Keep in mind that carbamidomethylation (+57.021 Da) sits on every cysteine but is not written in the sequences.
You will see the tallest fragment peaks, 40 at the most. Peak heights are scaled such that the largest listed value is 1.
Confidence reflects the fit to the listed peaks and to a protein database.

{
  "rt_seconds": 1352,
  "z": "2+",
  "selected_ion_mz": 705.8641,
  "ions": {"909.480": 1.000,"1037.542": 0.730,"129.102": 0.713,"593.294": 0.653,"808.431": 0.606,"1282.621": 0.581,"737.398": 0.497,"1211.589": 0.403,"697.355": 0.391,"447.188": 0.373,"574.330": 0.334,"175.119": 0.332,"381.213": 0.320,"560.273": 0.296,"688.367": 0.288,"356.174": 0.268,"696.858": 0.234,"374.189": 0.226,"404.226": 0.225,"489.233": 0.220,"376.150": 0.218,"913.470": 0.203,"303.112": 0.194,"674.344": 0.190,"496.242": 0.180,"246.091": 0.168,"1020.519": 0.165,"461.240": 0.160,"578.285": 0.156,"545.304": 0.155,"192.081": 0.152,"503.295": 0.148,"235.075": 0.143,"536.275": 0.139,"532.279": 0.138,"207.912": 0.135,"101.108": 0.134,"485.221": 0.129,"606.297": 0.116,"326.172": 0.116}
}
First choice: no reliable match
Observed mass: 1409.714 Da

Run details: The sample comes from Burkholderia sp. H5.7(2011). Protein digestion was performed with trypsin. Instrument for these spectra: Q Exactive.